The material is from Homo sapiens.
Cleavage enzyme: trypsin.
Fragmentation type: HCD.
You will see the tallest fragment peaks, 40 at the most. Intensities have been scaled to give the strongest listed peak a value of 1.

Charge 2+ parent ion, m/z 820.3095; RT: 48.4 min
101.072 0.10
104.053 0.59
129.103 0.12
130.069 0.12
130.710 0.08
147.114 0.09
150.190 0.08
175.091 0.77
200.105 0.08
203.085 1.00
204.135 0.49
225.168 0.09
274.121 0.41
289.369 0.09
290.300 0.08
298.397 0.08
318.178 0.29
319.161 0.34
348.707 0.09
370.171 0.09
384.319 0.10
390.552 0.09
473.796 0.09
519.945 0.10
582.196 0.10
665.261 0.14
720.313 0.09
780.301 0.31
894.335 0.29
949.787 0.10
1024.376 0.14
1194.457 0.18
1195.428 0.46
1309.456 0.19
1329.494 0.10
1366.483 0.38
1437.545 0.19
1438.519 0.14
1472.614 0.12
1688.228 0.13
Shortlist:
* MAAGNGNEDDC(+57.02)WN(+0.98)GK (very strong)
Modified residues: carbamidomethylation on C11 and deamidation on N13 | Formula: C64H94N20O27S2 | Calculated monoisotopic mass: 1638.6039 Da | Backbone bonds with an ion: 10 of 14 | Protein: Glypican-4 (GPC4, O75487) | Protein positions: 413-427 | Neutral mass: 1638.604 Da | Stretches of unproven order: M1-A2, G6-N7, E8-D9, C11-W12
Peak identities:
mz,ion
147.114,y1
204.135,y2
319.161,y3
665.261,y5
780.301,y6
1024.376,y8
1195.428,y10
1309.456,y11
1366.483,y12
1437.545,y13
203.085,b2
274.121,b3
129.103,y1-H2O
175.091,a2
200.105,int. AAG
104.053,imm(M)